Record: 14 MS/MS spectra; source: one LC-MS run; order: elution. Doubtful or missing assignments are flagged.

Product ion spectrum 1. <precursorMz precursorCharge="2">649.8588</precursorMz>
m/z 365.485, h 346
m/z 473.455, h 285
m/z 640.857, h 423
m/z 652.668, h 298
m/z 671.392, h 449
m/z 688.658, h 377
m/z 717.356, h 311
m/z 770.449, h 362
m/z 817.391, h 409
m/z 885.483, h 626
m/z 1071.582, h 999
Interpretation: QVSVDVPDVKGR, probability 90%
PTMs: none; Precursor error: +3.1 ppm; Cleavages seen: 4 of 11; Order not fixed by the main ion series: Q1-V2, S3-V4, P7-R12
Assignments:
m/z 365.485, h 346, ann n/a
m/z 473.455, h 285, ann n/a
m/z 640.857, h 423, ann p-H2O 2+
m/z 652.668, h 298, ann n/a
m/z 671.392, h 449, ann y6
m/z 688.658, h 377, ann n/a
m/z 717.356, h 311, ann n/a
m/z 770.449, h 362, ann y7
m/z 817.391, h 409, ann n/a
m/z 885.483, h 626, ann y8
m/z 1071.582, h 999, ann y10

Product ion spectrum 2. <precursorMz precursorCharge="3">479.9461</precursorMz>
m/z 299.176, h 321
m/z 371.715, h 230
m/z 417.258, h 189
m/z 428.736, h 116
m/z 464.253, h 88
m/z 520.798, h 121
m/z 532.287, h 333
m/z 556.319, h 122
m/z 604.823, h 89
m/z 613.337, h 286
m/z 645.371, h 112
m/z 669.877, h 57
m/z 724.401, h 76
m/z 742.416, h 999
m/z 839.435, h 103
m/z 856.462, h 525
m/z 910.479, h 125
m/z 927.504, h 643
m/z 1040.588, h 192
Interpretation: VINALANPIDGRGK, probability 99%
PTMs: none; Precursor error: +4.5 ppm; Cleavages seen: 10 of 13; Species: Arabidopsis thaliana; Order not fixed by the main ion series: G11-K14
Assignments:
m/z 299.176, h 321, ann n/a
m/z 371.715, h 230, ann y7 2+
m/z 417.258, h 189, ann y4
m/z 428.736, h 116, ann y8 2+
m/z 464.253, h 88, ann y9 2+
m/z 520.798, h 121, ann y10 2+
m/z 532.287, h 333, ann y5
m/z 556.319, h 122, ann y11 2+
m/z 604.823, h 89, ann y12-NH3 2+
m/z 613.337, h 286, ann y12 2+
m/z 645.371, h 112, ann y6
m/z 669.877, h 57, ann y13 2+
m/z 724.401, h 76, ann y7-H2O
m/z 742.416, h 999, ann y7
m/z 839.435, h 103, ann y8-NH3
m/z 856.462, h 525, ann y8
m/z 910.479, h 125, ann y9-NH3
m/z 927.504, h 643, ann y9
m/z 1040.588, h 192, ann y10

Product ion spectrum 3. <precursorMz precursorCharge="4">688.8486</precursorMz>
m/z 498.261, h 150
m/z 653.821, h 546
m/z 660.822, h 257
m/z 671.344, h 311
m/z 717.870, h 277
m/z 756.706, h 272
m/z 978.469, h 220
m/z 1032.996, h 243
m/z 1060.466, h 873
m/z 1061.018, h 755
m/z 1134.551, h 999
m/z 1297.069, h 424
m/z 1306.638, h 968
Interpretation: IKGWFGGGATDEVKPESPHSVEEAPK, probability 60%
Assignments:
m/z 498.261, h 150, ann n/a
m/z 653.821, h 546, ann y12 2+
m/z 660.822, h 257, ann n/a
m/z 671.344, h 311, ann n/a
m/z 717.870, h 277, ann y13 2+
m/z 756.706, h 272, ann y22 3+
m/z 978.469, h 220, ann n/a
m/z 1032.996, h 243, ann n/a
m/z 1060.466, h 873, ann n/a
m/z 1061.018, h 755, ann y21 2+
m/z 1134.551, h 999, ann y22 2+
m/z 1297.069, h 424, ann n/a
m/z 1306.638, h 968, ann y12

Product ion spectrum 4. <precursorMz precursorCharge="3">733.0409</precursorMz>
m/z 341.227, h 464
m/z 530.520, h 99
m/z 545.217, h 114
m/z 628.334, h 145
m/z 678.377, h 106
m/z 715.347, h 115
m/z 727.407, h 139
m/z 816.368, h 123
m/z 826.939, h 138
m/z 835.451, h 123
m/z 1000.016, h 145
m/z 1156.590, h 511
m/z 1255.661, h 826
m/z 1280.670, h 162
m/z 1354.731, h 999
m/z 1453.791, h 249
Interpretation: AQDDVNTVVVDENSIKEPPK, probability 60%
Assignments:
m/z 341.227, h 464, ann n/a
m/z 530.520, h 99, ann n/a
m/z 545.217, h 114, ann n/a
m/z 628.334, h 145, ann y11 2+
m/z 678.377, h 106, ann n/a
m/z 715.347, h 115, ann n/a
m/z 727.407, h 139, ann y13 2+
m/z 816.368, h 123, ann n/a
m/z 826.939, h 138, ann n/a
m/z 835.451, h 123, ann n/a
m/z 1000.016, h 145, ann n/a
m/z 1156.590, h 511, ann y10
m/z 1255.661, h 826, ann y11
m/z 1280.670, h 162, ann n/a
m/z 1354.731, h 999, ann y12
m/z 1453.791, h 249, ann y13

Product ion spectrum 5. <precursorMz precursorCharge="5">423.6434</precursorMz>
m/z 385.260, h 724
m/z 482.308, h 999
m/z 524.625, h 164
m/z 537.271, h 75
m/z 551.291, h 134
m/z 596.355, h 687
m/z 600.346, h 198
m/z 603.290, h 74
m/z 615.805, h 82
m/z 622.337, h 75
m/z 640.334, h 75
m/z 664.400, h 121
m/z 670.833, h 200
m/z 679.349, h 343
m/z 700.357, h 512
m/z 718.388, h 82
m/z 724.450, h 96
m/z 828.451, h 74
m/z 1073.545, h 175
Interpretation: FKPGIDEKTFNLKNPPLR, probability 90%
PTMs: none; Precursor error: +5.8 ppm; Cleavages seen: 7 of 17; Order not fixed by the main ion series: F1-I5, D6-E7, T9-L12, P16-R18
Assignments:
m/z 385.260, h 724, ann y3
m/z 482.308, h 999, ann y4
m/z 524.625, h 164, ann y13 3+
m/z 537.271, h 75, ann n/a
m/z 551.291, h 134, ann n/a
m/z 596.355, h 687, ann y5
m/z 600.346, h 198, ann y10 2+
m/z 603.290, h 74, ann n/a
m/z 615.805, h 82, ann n/a
m/z 622.337, h 75, ann n/a
m/z 640.334, h 75, ann internal-PGIDEK
m/z 664.400, h 121, ann y11 2+
m/z 670.833, h 200, ann n/a
m/z 679.349, h 343, ann n/a
m/z 700.357, h 512, ann n/a
m/z 718.388, h 82, ann n/a
m/z 724.450, h 96, ann y6
m/z 828.451, h 74, ann n/a
m/z 1073.545, h 175, ann n/a

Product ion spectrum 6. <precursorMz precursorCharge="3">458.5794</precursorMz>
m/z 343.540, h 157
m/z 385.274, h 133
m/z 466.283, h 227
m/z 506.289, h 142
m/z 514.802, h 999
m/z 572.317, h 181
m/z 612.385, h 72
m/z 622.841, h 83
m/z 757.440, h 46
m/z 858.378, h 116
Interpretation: ETDPYRNILPR, probability 99%
PTMs: none; Precursor error: +4.7 ppm; Cleavages seen: 5 of 10; Order not fixed by the main ion series: Y5-R6, N7-R11
Assignments:
m/z 343.540, h 157, ann y8 3+
m/z 385.274, h 133, ann n/a
m/z 466.283, h 227, ann y7 2+
m/z 506.289, h 142, ann y8-NH3 2+
m/z 514.802, h 999, ann y8 2+
m/z 572.317, h 181, ann y9 2+
m/z 612.385, h 72, ann y5
m/z 622.841, h 83, ann y10 2+
m/z 757.440, h 46, ann internal-PYRNIL
m/z 858.378, h 116, ann b7-H2O

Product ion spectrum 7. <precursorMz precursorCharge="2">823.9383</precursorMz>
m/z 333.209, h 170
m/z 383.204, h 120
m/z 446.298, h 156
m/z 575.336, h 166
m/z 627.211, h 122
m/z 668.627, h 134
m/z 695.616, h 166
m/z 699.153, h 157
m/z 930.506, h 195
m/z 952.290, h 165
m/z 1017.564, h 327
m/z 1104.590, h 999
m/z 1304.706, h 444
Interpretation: AAEASLSSQQVELVSK, probability 90%
PTMs: none; Precursor error: +5.9 ppm; Cleavages seen: 6 of 15; Order not fixed by the main ion series: A1-A4, S5-L6, S8-V11, V14-K16
Assignments:
m/z 333.209, h 170, ann y3
m/z 383.204, h 120, ann n/a
m/z 446.298, h 156, ann y4
m/z 575.336, h 166, ann y5
m/z 627.211, h 122, ann n/a
m/z 668.627, h 134, ann n/a
m/z 695.616, h 166, ann n/a
m/z 699.153, h 157, ann n/a
m/z 930.506, h 195, ann n/a
m/z 952.290, h 165, ann n/a
m/z 1017.564, h 327, ann y9
m/z 1104.590, h 999, ann y10
m/z 1304.706, h 444, ann y12

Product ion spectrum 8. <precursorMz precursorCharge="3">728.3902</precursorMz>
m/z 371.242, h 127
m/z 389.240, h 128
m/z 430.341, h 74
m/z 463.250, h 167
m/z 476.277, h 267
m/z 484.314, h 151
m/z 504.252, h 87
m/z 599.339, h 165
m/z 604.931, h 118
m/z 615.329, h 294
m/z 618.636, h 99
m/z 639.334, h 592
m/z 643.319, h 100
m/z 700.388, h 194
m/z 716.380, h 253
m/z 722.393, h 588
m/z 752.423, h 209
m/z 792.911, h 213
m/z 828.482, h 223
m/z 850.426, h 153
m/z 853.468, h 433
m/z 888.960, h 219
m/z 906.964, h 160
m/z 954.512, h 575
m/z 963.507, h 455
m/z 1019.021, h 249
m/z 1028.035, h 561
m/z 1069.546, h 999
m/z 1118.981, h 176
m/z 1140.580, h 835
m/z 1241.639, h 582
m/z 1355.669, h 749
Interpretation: KELIDTKNTADTTIYSIEK, probability 99%
PTMs: none; Precursor error: +5.4 ppm; Cleavages seen: 17 of 18; Order not fixed by the main ion series: I17-E18
Assignments:
m/z 371.242, h 127, ann n/a
m/z 389.240, h 128, ann y3
m/z 430.341, h 74, ann n/a
m/z 463.250, h 167, ann b8-NH3 2+
m/z 476.277, h 267, ann y4
m/z 484.314, h 151, ann b4
m/z 504.252, h 87, ann n/a
m/z 599.339, h 165, ann b5
m/z 604.931, h 118, ann n/a
m/z 615.329, h 294, ann b11 2+
m/z 618.636, h 99, ann n/a
m/z 639.334, h 592, ann y5
m/z 643.319, h 100, ann n/a
m/z 700.388, h 194, ann b6
m/z 716.380, h 253, ann b13 2+
m/z 722.393, h 588, ann p-H2O 3+
m/z 752.423, h 209, ann y6
m/z 792.911, h 213, ann y14 2+
m/z 828.482, h 223, ann b7
m/z 850.426, h 153, ann y15 2+
m/z 853.468, h 433, ann y7
m/z 888.960, h 219, ann b16-H2O 2+
m/z 906.964, h 160, ann y16 2+
m/z 954.512, h 575, ann y8
m/z 963.507, h 455, ann y17 2+
m/z 1019.021, h 249, ann b18 2+
m/z 1028.035, h 561, ann y18 2+
m/z 1069.546, h 999, ann y9
m/z 1118.981, h 176, ann n/a
m/z 1140.580, h 835, ann y10
m/z 1241.639, h 582, ann y11
m/z 1355.669, h 749, ann y12

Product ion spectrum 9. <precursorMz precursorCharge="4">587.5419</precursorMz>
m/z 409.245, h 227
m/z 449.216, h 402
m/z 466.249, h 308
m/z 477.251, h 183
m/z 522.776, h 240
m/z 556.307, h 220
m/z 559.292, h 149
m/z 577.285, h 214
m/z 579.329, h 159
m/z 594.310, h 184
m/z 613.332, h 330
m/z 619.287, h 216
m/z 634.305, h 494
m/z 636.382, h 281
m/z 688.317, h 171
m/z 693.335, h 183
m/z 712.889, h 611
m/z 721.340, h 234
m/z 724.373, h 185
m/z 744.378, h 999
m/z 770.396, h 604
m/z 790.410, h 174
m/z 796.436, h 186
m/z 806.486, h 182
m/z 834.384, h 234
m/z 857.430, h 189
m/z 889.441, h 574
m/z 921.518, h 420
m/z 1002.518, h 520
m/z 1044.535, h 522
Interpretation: RYEQGSSDGGNKFDGLNLYVK, probability 90%
PTMs: none; Precursor error: +6.2 ppm; Cleavages seen: 10 of 20; Order not fixed by the main ion series: R1-E3, G9-F13, G15-L16, N17-L18, Y19-K21
Assignments:
m/z 409.245, h 227, ann y3
m/z 449.216, h 402, ann b3
m/z 466.249, h 308, ann n/a
m/z 477.251, h 183, ann n/a
m/z 522.776, h 240, ann n/a
m/z 556.307, h 220, ann n/a
m/z 559.292, h 149, ann n/a
m/z 577.285, h 214, ann b4
m/z 579.329, h 159, ann n/a
m/z 594.310, h 184, ann n/a
m/z 613.332, h 330, ann n/a
m/z 619.287, h 216, ann n/a
m/z 634.305, h 494, ann b5
m/z 636.382, h 281, ann y5
m/z 688.317, h 171, ann n/a
m/z 693.335, h 183, ann a6
m/z 712.889, h 611, ann y13 2+
m/z 721.340, h 234, ann b6
m/z 724.373, h 185, ann n/a
m/z 744.378, h 999, ann n/a
m/z 770.396, h 604, ann y14 2+
m/z 790.410, h 174, ann n/a
m/z 796.436, h 186, ann n/a
m/z 806.486, h 182, ann y7
m/z 834.384, h 234, ann n/a
m/z 857.430, h 189, ann y16 2+
m/z 889.441, h 574, ann n/a
m/z 921.518, h 420, ann y8
m/z 1002.518, h 520, ann n/a
m/z 1044.535, h 522, ann n/a

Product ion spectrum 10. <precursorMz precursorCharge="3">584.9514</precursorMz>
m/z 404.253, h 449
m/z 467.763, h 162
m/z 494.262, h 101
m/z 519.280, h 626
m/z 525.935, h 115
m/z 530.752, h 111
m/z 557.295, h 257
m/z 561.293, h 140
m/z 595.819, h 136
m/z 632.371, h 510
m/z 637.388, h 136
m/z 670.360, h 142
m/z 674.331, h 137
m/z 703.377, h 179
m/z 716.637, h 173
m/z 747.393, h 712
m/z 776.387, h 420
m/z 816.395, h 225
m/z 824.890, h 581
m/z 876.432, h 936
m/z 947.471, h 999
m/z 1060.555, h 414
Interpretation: NSM(ox)SEKLAEDIDSAVK, probability 99%
PTMs: oxidation on M3; Precursor error: +4.3 ppm; Cleavages seen: 8 of 15; Order not fixed by the main ion series: N1-S2, M3-K6, S13-K16
Assignments:
m/z 404.253, h 449, ann y4
m/z 467.763, h 162, ann n/a
m/z 494.262, h 101, ann n/a
m/z 519.280, h 626, ann y5
m/z 525.935, h 115, ann n/a
m/z 530.752, h 111, ann n/a
m/z 557.295, h 257, ann n/a
m/z 561.293, h 140, ann n/a
m/z 595.819, h 136, ann n/a
m/z 632.371, h 510, ann y6
m/z 637.388, h 136, ann n/a
m/z 670.360, h 142, ann n/a
m/z 674.331, h 137, ann n/a
m/z 703.377, h 179, ann n/a
m/z 716.637, h 173, ann n/a
m/z 747.393, h 712, ann y7
m/z 776.387, h 420, ann y14 2+
m/z 816.395, h 225, ann n/a
m/z 824.890, h 581, ann n/a
m/z 876.432, h 936, ann y8
m/z 947.471, h 999, ann y9
m/z 1060.555, h 414, ann y10

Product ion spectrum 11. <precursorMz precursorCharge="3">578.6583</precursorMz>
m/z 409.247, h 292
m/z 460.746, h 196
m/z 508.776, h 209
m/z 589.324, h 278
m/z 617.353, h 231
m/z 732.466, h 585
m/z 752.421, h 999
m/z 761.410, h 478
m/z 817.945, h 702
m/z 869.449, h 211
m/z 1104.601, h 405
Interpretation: VMGTLKDQEPLIVYK, probability 90%
PTMs: none; Precursor error: +5.6 ppm; Cleavages seen: 5 of 14; Order not fixed by the main ion series: G3-K6, D7-E9, P10-I12, V13-K15
Assignments:
m/z 409.247, h 292, ann y3
m/z 460.746, h 196, ann n/a
m/z 508.776, h 209, ann n/a
m/z 589.324, h 278, ann n/a
m/z 617.353, h 231, ann n/a
m/z 732.466, h 585, ann y6
m/z 752.421, h 999, ann y13 2+
m/z 761.410, h 478, ann n/a
m/z 817.945, h 702, ann y14 2+
m/z 869.449, h 211, ann n/a
m/z 1104.601, h 405, ann y9

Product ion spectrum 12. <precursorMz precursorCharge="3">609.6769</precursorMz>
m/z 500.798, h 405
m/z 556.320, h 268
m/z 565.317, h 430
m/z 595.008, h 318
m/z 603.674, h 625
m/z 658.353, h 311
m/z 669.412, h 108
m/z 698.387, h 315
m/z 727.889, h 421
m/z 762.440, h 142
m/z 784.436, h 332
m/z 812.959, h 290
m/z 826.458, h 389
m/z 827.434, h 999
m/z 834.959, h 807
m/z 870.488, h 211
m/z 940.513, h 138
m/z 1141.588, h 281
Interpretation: (ac)-VTIRADEISNIIRER, probability 90%
PTMs: acetylation on the N-terminus; Precursor error: +4.3 ppm; Cleavages seen: 6 of 14; Species: Arabidopsis thaliana; Order not fixed by the main ion series: V1-R4, A5-D6, S9-N10, I11-R13, E14-R15
Assignments:
m/z 500.798, h 405, ann y8 2+
m/z 556.320, h 268, ann y4-NH3
m/z 565.317, h 430, ann y9 2+
m/z 595.008, h 318, ann n/a
m/z 603.674, h 625, ann p-H2O 3+
m/z 658.353, h 311, ann y11 2+
m/z 669.412, h 108, ann y5-NH3
m/z 698.387, h 315, ann b6
m/z 727.889, h 421, ann y12-NH3 2+
m/z 762.440, h 142, ann b13 2+
m/z 784.436, h 332, ann y13-NH3 2+
m/z 812.959, h 290, ann n/a
m/z 826.458, h 389, ann n/a
m/z 827.434, h 999, ann b7
m/z 834.959, h 807, ann y14-NH3 2+
m/z 870.488, h 211, ann y7-NH3
m/z 940.513, h 138, ann b8
m/z 1141.588, h 281, ann b10

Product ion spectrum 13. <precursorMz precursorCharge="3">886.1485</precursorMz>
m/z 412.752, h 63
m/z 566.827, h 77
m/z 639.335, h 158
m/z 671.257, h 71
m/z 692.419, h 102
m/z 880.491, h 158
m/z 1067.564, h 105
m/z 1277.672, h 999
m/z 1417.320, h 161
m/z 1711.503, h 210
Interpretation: IIYKDLITNGFTPNWSTYAALVR, probability 60%
Assignments:
m/z 412.752, h 63, ann n/a
m/z 566.827, h 77, ann n/a
m/z 639.335, h 158, ann y11 2+
m/z 671.257, h 71, ann n/a
m/z 692.419, h 102, ann y6
m/z 880.491, h 158, ann y8
m/z 1067.564, h 105, ann n/a
m/z 1277.672, h 999, ann y11
m/z 1417.320, h 161, ann n/a
m/z 1711.503, h 210, ann n/a

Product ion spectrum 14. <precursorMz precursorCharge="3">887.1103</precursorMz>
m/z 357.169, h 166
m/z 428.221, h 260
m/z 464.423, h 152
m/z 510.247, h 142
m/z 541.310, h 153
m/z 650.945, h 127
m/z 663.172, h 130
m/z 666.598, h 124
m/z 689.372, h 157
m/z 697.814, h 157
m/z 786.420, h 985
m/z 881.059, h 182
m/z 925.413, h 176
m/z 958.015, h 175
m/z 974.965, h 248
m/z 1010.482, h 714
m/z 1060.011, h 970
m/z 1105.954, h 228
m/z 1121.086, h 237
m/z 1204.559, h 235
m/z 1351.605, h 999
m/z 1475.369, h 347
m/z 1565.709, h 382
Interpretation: ALDAGIVAQAALDVFC(cam)EEPPSKDSR, probability 90%
PTMs: carbamidomethylation on C16; Precursor error: +4.9 ppm; Cleavages seen: 9 of 24; Species: Arabidopsis thaliana; Order not fixed by the main ion series: A1-G5, Q9-L12, D13-V14, C16-E18, P20-R25
Assignments:
m/z 357.169, h 166, ann n/a
m/z 428.221, h 260, ann b5
m/z 464.423, h 152, ann n/a
m/z 510.247, h 142, ann n/a
m/z 541.310, h 153, ann b6
m/z 650.945, h 127, ann n/a
m/z 663.172, h 130, ann n/a
m/z 666.598, h 124, ann n/a
m/z 689.372, h 157, ann y6
m/z 697.814, h 157, ann n/a
m/z 786.420, h 985, ann y7
m/z 881.059, h 182, ann n/a
m/z 925.413, h 176, ann n/a
m/z 958.015, h 175, ann n/a
m/z 974.965, h 248, ann y17 2+
m/z 1010.482, h 714, ann y18 2+
m/z 1060.011, h 970, ann y19 2+
m/z 1105.954, h 228, ann n/a
m/z 1121.086, h 237, ann n/a
m/z 1204.559, h 235, ann y10
m/z 1351.605, h 999, ann y11
m/z 1475.369, h 347, ann n/a
m/z 1565.709, h 382, ann y13

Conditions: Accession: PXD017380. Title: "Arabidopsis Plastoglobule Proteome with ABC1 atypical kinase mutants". The sample material stems from Arabidopsis thaliana. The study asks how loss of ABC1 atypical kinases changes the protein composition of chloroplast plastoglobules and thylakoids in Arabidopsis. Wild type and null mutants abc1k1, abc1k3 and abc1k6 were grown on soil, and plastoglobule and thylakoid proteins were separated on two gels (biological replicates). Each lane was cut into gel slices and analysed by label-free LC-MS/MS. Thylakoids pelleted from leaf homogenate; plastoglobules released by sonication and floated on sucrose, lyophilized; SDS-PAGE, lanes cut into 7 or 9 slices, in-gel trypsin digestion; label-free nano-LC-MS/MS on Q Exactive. Experimental condition: strain: Col-0; time: 2.5 weeks growth; medium: soil, 16 hour photoperiod. Digest: trypsin. The instrument in this experiment was Q Exactive.